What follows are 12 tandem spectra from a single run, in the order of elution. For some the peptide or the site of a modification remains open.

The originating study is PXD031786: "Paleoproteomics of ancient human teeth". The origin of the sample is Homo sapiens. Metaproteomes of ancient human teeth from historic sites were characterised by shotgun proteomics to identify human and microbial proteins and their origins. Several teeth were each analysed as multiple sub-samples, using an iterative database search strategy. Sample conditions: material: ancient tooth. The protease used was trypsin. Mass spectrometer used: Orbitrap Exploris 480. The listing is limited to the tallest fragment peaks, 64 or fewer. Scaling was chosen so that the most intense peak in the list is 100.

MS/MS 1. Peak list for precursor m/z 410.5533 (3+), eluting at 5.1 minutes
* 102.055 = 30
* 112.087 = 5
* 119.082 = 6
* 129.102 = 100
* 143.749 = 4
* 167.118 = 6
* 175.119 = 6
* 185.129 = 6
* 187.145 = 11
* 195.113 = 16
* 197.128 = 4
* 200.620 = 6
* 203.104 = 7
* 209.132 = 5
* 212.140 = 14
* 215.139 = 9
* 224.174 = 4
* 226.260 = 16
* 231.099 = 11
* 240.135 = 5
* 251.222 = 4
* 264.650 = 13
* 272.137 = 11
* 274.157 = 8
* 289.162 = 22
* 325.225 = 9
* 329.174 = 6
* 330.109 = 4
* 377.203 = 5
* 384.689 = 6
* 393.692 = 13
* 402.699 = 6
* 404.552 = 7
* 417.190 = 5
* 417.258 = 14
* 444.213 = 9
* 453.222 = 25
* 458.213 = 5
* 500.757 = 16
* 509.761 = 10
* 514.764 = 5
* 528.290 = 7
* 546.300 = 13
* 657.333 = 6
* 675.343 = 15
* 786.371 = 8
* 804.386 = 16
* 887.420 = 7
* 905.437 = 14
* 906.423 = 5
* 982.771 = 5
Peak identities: none
Potential peptides: no peptide assigned

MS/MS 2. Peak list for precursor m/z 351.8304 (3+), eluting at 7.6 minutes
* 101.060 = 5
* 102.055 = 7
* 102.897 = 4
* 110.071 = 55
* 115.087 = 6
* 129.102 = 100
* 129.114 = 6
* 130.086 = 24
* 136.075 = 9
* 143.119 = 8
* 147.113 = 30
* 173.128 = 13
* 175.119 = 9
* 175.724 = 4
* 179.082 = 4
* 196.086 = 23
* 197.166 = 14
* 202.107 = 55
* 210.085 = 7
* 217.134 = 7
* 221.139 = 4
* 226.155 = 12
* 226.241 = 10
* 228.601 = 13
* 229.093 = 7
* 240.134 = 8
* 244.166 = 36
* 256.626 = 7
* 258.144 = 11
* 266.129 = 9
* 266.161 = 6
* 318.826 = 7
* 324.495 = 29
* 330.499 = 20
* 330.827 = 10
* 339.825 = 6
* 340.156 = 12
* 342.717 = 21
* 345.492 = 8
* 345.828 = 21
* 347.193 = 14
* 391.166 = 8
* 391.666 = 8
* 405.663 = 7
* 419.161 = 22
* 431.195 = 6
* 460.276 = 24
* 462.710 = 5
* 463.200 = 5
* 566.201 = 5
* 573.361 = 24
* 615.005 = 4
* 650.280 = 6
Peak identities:
147.113,y1 +K
244.166,y2 +P
266.161,b2 +HK
419.161,b3 +E[+23.9581]
210.085,b3^2
566.201,b4 +M[+15.9949]
405.663,b6^2 +PF
129.102,y1-H2O
130.086,y1-NH3
226.155,y2-H2O
391.166,a3
330.499,precursor-CH4SO^3
345.828,precursor-H2O^3
110.071,H immonium
Potential peptides:
#1 HKEM[+15.9949]PFPK plus an aluminium ion in place of three protons (+23.958 Da), site not determined (confidence 85%)

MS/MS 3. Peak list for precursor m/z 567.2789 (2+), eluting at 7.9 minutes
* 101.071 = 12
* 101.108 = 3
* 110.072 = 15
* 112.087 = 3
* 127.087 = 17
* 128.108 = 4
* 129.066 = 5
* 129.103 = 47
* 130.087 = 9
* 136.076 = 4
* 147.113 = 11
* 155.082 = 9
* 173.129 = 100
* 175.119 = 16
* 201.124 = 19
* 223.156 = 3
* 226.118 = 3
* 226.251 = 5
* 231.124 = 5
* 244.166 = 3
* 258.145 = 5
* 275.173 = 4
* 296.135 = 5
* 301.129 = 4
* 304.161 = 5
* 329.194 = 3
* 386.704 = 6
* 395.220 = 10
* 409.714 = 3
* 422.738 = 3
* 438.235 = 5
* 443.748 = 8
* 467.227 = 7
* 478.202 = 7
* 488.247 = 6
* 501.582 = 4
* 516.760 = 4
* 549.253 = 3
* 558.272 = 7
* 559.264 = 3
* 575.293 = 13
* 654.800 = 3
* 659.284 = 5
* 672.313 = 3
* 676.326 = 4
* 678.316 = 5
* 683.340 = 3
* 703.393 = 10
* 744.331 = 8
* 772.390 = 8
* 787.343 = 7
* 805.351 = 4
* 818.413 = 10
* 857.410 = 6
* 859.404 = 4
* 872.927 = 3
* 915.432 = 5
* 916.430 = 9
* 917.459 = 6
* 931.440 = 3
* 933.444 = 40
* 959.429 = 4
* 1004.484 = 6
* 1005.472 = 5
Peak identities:
147.113,y1 +K
275.173,y2 +Q
438.235,y3 +Y
575.293,y4 +H
703.393,y5 +K
818.413,y6 +D
409.714,y6^2
933.444,y7 +D
467.227,y7^2
516.760,y8^2 +V
201.124,b2 +TV
559.264,b5 +DDK
859.404,b7 +HY
129.103,y1-H2O
130.087,y1-NH3
258.145,y2-NH3
915.432,y7-H2O
916.430,y7-NH3
678.316,b6-H2O
173.129,a2
558.272,precursor-H2O^2
301.129,internal-HY
101.071,Q immonium
101.108,K immonium
110.072,H immonium
136.076,Y immonium
Potential peptides:
#1 TVDDKHYQK (confidence 90%)

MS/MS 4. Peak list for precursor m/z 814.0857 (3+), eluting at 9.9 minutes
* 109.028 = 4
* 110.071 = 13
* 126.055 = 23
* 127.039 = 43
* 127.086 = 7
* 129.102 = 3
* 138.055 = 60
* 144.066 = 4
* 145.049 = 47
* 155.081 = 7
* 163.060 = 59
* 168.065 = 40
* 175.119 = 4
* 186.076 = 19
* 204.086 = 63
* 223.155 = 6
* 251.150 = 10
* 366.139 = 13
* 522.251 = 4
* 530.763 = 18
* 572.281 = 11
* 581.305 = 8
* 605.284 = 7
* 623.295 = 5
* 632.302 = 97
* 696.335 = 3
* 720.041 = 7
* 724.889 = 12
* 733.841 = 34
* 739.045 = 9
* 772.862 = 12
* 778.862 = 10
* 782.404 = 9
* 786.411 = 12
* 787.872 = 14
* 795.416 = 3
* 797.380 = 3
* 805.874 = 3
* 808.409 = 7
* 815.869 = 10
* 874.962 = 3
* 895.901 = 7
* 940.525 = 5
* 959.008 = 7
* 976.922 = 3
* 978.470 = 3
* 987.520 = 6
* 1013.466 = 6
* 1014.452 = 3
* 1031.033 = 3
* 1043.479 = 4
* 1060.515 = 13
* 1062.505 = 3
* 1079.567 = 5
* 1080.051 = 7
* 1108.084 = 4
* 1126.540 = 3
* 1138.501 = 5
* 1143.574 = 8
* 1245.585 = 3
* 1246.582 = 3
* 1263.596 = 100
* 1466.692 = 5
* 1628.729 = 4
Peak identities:
175.119,y1 +R
940.525,y10
724.889,y15^2
782.404,y16^2 +D
874.962,y18^2 +GK
959.008,y20^2 +PA
987.520,y21^2 +G
1031.033,y22^2 +S
1079.567,y23^2 +P
1108.084,y24^2 +G
739.045,y24^3
155.081,b2 +GP
127.086,a2
808.409,precursor-NH3^3
110.071,H immonium
Potential peptides:
#1 GPAGPSGPAGKDGRTGHP[+15.9949]GTVGPAGIR (confidence 30%)

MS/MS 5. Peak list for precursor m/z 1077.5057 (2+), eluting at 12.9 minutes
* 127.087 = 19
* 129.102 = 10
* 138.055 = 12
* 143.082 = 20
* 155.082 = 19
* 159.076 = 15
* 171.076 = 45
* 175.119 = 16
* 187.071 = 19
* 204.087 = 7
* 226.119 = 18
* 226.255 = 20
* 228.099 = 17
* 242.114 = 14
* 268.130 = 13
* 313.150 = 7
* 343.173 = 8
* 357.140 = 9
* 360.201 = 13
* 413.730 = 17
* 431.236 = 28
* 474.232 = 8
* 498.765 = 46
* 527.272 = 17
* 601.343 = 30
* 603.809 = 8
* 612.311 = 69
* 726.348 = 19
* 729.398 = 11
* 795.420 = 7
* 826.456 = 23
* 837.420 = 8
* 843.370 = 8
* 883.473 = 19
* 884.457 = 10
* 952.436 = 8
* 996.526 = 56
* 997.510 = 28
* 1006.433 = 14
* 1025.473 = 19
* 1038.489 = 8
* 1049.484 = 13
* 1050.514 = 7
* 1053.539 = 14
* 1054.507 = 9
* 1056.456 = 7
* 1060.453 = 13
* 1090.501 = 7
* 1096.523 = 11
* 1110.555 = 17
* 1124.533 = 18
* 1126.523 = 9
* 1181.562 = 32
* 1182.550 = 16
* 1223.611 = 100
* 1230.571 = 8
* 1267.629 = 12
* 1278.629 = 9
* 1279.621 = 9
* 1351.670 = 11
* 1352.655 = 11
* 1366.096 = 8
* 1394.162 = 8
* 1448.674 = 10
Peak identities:
175.119,y1 +R
360.201,y3 +GQ
431.236,y4 +A
601.343,y6 +GI
729.398,y7 +Q
826.456,y8 +P
883.473,y9 +G
242.114,b3 +GSP
343.173,y3-NH3
Potential peptides:
#1 GSPGADGPAGAPGT[+79.9663]PGPQGIAGQR picked at isotope +1 (confidence 80%)
#2 GS[+79.9663]PGADGPAGAPGTPGPQGIAGQR picked at isotope +1 (confidence 10%)

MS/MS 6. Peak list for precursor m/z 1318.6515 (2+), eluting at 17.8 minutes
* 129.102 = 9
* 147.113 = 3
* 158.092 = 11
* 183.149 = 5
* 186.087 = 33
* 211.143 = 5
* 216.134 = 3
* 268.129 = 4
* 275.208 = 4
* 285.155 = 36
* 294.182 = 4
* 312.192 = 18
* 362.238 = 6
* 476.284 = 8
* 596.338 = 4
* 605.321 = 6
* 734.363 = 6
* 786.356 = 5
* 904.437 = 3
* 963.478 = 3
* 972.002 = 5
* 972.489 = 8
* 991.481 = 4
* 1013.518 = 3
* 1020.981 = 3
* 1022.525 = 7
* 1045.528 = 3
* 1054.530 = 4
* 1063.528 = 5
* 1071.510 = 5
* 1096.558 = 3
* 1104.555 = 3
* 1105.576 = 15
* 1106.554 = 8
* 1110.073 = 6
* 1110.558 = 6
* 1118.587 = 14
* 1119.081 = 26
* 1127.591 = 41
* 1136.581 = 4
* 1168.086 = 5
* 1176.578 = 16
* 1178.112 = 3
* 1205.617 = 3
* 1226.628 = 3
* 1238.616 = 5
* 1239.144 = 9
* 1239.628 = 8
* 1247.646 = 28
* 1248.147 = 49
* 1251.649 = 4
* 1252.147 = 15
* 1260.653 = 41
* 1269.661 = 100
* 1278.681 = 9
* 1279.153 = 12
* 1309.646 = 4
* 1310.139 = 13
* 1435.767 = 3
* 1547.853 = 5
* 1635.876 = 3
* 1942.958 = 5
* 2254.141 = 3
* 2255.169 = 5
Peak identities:
147.113,y1 +K
275.208,y2 +K
362.238,y3 +S
476.284,y4 +N
605.321,y5 +E
734.363,y6 +E
1020.981,y17^2
1071.510,y18^2 +T
1176.578,y20^2 +PI
186.087,b2 +NA
285.155,b3 +V
596.338,b6 +PIT
1547.853,b14
129.102,y1-H2O
904.437,y8-H3PO4
991.481,y9-H3PO4
1104.555,y10-H3PO4
1942.958,y17-H3PO4
972.002,y17-H3PO4^2
1022.525,y18-H3PO4^2
2254.141,y20-H3PO4
1127.591,y20-H3PO4^2
268.129,b3-NH3
158.092,a2
1269.661,precursor-H3PO4^2
1309.646,precursor-H2O^2
1310.139,precursor-NH3^2
183.149,internal-PI-CO
211.143,internal-PI
216.134,internal-SK
294.182,internal-PIT-H2O
312.192,internal-PIT
Potential peptides:
#1 NAVPITPTLNREQLSTS[+79.9663]EENSKK (confidence 60%)
#2 NAVPITPTLNREQLST[+79.9663]SEENSKK (confidence 20%)
#3 NAVPITPTLNREQLS[+79.9663]TSEENSKK (confidence 20%)

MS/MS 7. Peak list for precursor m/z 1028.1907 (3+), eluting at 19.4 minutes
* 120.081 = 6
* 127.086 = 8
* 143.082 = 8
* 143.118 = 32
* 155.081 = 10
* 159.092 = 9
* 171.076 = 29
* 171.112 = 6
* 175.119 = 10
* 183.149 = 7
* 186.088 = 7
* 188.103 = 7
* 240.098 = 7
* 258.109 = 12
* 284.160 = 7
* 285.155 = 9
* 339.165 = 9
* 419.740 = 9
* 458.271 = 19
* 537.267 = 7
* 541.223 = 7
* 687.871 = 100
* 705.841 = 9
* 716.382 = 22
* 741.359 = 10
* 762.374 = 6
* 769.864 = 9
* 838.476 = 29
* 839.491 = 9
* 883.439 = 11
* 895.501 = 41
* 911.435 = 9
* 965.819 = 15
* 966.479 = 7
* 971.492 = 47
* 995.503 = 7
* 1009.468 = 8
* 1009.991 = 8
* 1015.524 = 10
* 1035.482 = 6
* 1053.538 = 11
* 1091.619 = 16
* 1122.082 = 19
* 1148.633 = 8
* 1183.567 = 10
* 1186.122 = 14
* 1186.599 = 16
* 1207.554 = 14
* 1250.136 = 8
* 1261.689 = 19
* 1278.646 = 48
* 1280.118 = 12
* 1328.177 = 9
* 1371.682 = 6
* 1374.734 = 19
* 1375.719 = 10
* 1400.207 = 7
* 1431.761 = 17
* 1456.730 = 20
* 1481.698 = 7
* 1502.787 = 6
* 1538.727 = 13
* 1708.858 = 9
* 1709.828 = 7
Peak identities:
175.119,y1 +R
458.271,y4 +P[+15.9949]GL
838.476,y8
419.740,y8^2
895.501,y9 +G
1091.619,y11 +PV
1148.633,y12 +G
1261.689,y13 +P[+15.9949]
1374.734,y14 +P[+15.9949]
687.871,y14^2
1431.761,y15 +G
716.382,y15^2
1502.787,y16 +A
1015.524,y22^2
1122.082,y24^2 +GR
1250.136,y26^2 +QQ
1278.646,y27^2 +G
1328.177,y28^2 +V
1371.682,y29^2 +S
1400.207,y30^2 +G
1456.730,y31^2 +P[+15.9949]
971.492,y31^3
171.112,b2 +GL
284.160,b3 +P[+15.9949]
1053.538,b11
911.435,b20^2
143.118,a2
127.086,internal-GP-CO
143.082,internal-P[+15.9949]G-CO
155.081,internal-GP
171.076,internal-P[+15.9949]G
186.088,internal-GQ
240.098,internal-P[+15.9949]GS-H2O
258.109,internal-P[+15.9949]GS
285.155,internal-VGQ
537.267,internal-P[+15.9949]P[+15.9949]GPVG
Potential peptides:
#1 GLP[+15.9949]GSVGQQGRP[+15.9949]GATGQAGP[+15.9949]P[+15.9949]GPVGPP[+15.9949]GLP[+15.9949]GLR (confidence 70%)

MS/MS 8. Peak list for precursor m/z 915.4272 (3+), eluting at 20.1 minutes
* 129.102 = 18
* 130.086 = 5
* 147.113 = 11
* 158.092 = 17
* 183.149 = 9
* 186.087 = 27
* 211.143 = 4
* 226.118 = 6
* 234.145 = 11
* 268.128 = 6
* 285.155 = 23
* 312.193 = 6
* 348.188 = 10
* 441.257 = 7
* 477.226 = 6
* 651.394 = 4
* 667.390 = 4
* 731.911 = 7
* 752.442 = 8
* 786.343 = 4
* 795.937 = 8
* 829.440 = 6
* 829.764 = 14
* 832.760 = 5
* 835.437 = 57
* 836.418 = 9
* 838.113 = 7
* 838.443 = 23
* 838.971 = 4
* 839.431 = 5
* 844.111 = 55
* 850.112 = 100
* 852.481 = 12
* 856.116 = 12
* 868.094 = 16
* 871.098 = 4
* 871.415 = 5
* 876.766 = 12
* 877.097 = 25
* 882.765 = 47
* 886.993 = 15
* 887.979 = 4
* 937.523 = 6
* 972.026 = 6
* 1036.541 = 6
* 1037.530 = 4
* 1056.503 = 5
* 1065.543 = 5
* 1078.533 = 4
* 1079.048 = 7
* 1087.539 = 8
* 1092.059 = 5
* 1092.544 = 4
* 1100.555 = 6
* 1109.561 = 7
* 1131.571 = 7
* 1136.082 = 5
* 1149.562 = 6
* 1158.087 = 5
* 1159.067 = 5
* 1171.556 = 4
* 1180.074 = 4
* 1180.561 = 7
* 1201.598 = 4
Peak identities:
147.113,y1 +K
234.145,y2 +S
348.188,y3 +N
477.226,y4 +E
441.257,b4
651.394,b6 +PI
752.442,b7 +T
667.390,b12^2
731.911,b13^2 +E
795.937,b14^2 +Q
852.481,b15^2 +L
129.102,y1-H2O
130.086,y1-NH3
886.993,b16-H3PO4^2
937.523,b17-H3PO4^2
882.765,precursor-H3PO4^3
285.155,internal-NAV
312.193,internal-PIT
Potential peptides:
#1 RNAVPITPTLNREQLS[+79.9663]TS[+79.9663]EENSK (confidence 75%)
#2 RNAVPITPTLNREQLS[+79.9663]T[+79.9663]SEENSK (confidence 20%)

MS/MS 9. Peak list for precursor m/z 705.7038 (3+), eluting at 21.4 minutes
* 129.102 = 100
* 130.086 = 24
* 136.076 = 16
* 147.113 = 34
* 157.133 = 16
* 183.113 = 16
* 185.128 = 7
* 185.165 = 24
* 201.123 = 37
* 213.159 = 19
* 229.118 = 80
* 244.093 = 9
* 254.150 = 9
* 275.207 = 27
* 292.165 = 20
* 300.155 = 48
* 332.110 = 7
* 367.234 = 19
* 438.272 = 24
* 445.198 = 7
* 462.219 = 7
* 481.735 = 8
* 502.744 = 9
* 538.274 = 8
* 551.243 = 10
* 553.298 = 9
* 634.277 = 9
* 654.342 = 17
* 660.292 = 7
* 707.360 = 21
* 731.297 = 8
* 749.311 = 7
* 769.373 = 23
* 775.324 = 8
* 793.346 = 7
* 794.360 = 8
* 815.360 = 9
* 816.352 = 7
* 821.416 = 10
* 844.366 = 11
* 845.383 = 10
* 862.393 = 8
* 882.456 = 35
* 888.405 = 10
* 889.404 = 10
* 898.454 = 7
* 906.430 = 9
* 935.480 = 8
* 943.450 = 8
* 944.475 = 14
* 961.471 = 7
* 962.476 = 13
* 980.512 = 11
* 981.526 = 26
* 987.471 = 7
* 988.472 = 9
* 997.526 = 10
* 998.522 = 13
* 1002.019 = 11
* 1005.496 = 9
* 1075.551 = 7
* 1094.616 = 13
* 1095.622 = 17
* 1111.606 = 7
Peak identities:
147.113,y1 +K
275.207,y2 +K
438.272,y3 +Y
553.298,y4 +D
654.342,y5 +T
793.346,y6 +D[+23.9581]
906.430,y7 +L
1005.496,y8 +V
229.118,b2 +ID
300.155,b3 +A
898.454,b8
997.526,b9 +V
129.102,y1-H2O
130.086,y1-NH3
775.324,y6-H2O
888.405,y7-H2O
889.404,y7-NH3
445.198,y7-NH3^2
987.471,y8-H2O
988.472,y8-NH3
935.480,y16-NH3^2
980.512,b9-NH3
201.123,a2
157.133,internal-AL-CO
185.128,internal-AL
185.165,internal-VL-CO
213.159,internal-VL
244.093,internal-NE
292.165,internal-YK
136.076,Y immonium
Potential peptides:
#1 IDALNENKVLVLDTDYKK plus an aluminium ion in place of three protons (+23.958 Da), site not determined (confidence 90%)

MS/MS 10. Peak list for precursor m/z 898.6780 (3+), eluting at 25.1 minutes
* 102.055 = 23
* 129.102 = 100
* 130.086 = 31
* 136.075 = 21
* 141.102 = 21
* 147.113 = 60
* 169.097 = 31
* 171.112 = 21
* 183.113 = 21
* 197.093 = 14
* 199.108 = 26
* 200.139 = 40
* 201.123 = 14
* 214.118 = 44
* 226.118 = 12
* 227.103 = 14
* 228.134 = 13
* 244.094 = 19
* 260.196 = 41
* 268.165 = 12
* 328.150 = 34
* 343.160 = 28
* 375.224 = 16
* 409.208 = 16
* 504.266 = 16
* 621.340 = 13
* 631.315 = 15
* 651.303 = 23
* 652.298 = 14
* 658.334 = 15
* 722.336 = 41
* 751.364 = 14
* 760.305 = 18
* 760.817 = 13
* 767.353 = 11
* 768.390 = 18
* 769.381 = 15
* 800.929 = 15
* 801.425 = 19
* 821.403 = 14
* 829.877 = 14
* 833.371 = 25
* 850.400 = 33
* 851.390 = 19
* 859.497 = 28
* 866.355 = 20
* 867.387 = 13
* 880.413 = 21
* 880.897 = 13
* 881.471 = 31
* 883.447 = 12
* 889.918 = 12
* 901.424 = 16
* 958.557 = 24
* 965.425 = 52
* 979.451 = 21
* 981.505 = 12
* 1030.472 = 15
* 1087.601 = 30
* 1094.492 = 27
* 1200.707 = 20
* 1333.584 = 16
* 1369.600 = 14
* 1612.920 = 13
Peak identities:
147.113,y1 +K
260.196,y2 +I
375.224,y3 +D
504.266,y4 +E
651.303,y5 +M[+15.9949]
722.336,y6 +A
850.400,y7 +Q
965.425,y8 +D
214.118,b2 +VN
343.160,b3 +E
866.355,b7
979.451,b8 +I
129.102,y1-H2O
130.086,y1-NH3
833.371,y7-NH3
901.424,y8-CH4SO
1030.472,y9-CH4SO
197.093,b2-NH3
768.390,b7-H3PO4
881.471,b8-H3PO4
102.055,E immonium
Potential peptides:
#1 VNELS[+79.9663]KDIGS[+79.9663]ES[+79.9663]TEDQAM[+15.9949]EDIK (confidence 55%)
#2 VNELS[+79.9663]KDIGSES[+79.9663]T[+79.9663]EDQAM[+15.9949]EDIK (confidence 30%)
#3 VNELS[+79.9663]KDIGS[+79.9663]EST[+79.9663]EDQAM[+15.9949]EDIK (confidence 15%)

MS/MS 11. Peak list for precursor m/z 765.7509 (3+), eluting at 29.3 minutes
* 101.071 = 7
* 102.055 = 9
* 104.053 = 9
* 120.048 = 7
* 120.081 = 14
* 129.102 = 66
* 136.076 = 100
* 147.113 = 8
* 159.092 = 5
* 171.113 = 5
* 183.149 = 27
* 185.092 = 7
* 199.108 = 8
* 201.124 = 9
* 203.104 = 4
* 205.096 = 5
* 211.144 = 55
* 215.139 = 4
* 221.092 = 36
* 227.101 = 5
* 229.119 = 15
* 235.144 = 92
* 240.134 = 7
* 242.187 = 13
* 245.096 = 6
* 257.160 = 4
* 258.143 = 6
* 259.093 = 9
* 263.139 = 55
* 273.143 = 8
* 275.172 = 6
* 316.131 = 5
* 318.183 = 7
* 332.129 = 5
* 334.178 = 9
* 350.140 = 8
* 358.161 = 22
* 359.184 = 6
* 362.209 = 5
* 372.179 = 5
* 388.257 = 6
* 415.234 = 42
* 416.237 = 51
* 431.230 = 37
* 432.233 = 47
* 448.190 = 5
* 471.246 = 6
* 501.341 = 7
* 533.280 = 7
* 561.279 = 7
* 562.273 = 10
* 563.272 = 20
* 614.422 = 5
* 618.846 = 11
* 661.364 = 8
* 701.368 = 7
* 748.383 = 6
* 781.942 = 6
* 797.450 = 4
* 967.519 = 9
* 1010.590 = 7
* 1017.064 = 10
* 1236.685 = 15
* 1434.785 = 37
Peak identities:
147.113,y1 +K
275.172,y2 +Q
388.257,y3 +L
501.341,y4 +L
614.422,y5 +I
1010.590,y9
1236.685,y11 +PE
618.846,y11^2
1434.785,y13 +PT
781.942,y14^2 +K
967.519,y17^2 +EEL
1017.064,y18^2 +V
263.139,b2 +VY
362.209,b3 +V
129.102,y1-H2O
257.160,y2-H2O
258.143,y2-NH3
235.144,a2
358.161,internal-VEE
372.179,internal-EEL
471.246,internal-VEEL
101.071,Q immonium
102.055,E immonium
136.076,Y immonium
Potential peptides:
#1 VYVEELKPTPEGDLE[-18.0106]ILLQK (confidence 40%)
#2 VYVEELKPTPEGD[-18.0106]LEILLQK (confidence 35%)
#3 VYVEELKPTPE[-18.0106]GDLEILLQK (confidence 10%)

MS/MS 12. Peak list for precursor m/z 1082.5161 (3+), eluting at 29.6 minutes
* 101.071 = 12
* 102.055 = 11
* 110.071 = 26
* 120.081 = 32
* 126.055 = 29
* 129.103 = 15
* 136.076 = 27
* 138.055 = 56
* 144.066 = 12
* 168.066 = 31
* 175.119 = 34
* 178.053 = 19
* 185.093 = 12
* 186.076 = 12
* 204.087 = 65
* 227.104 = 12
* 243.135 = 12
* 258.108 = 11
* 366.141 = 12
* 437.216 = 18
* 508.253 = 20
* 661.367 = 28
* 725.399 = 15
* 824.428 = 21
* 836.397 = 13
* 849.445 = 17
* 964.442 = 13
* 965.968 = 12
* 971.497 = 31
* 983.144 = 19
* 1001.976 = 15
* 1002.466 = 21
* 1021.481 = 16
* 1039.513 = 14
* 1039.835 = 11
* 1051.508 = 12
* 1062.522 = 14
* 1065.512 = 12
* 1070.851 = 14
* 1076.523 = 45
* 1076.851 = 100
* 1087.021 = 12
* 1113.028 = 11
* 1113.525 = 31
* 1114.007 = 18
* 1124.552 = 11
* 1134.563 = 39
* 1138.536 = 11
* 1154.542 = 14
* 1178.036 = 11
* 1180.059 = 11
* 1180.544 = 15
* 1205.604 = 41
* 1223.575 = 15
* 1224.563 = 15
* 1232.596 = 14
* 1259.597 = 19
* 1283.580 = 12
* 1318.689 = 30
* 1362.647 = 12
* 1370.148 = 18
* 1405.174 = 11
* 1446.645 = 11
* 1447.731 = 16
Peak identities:
175.119,y1 +R
661.367,y5
824.428,y6 +Y
971.497,y7 +F
1134.563,y8 +Y
1205.604,y9 +A
1318.689,y10 +L
1447.731,y11 +E
1405.174,y23^2
1039.513,y26^3 +GIH
437.216,b4
508.253,b5 +A
964.442,b17^2
1232.596,y20-H2O^2
102.055,a1
1076.523,precursor-H2O^3
1076.851,precursor-NH3^3
227.104,internal-PE
243.135,internal-EL
258.108,internal-QE
101.071,Q immonium
110.071,H immonium
120.081,F immonium
136.076,Y immonium
Potential peptides:
#1 EGIHAQQKEPMIGVNQELAYFYPELFR with a calcium ion in place of two protons (+37.947 Da); the site is not settled (confidence 40%)